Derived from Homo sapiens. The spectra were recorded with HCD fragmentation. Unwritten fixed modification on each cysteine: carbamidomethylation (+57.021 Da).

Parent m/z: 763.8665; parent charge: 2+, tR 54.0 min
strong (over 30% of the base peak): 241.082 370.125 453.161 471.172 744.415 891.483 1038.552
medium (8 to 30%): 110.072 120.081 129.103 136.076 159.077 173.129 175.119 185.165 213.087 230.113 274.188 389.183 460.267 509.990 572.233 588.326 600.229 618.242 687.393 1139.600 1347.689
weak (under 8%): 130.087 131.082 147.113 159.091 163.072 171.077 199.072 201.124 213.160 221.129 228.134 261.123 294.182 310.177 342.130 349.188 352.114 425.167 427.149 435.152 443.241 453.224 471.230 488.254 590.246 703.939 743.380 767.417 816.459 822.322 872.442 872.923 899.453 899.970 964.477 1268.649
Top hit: (+42.01)-TDETFFGVQWVR
Reliability: 0.99
Alternative assignments: nothing close
Modified residues: acetylation on the N-terminus; Chemical formula: C71H99N17O21; Calculated mass: 1525.7201 Da; Precursor mass error: -1.1 ppm; Explained intensity: 59%; Protein: CD70 antigen (CD70, P32970); Precursor neutral mass: 1525.718 Da
What each peak is:
m/z 175.119: y(1) +R
m/z 274.188: y(2) +V
m/z 460.267: y(3) +W
m/z 588.326: y(4) +Q
m/z 687.393: y(5) +V
m/z 744.415: y(6) +G
m/z 891.483: y(7) +F
m/z 1038.552: y(8) +F
m/z 1139.600: y(9) +T
m/z 1268.649: y(10) +E
m/z 443.241: y(3)-NH3
m/z 241.082: b(2)-H2O
m/z 370.125: b(3)-H2O
m/z 471.172: b(4)-H2O
m/z 618.242: b(5)-H2O
m/z 228.134: int VQ
m/z 120.081: F immonium
m/z 159.091: W immonium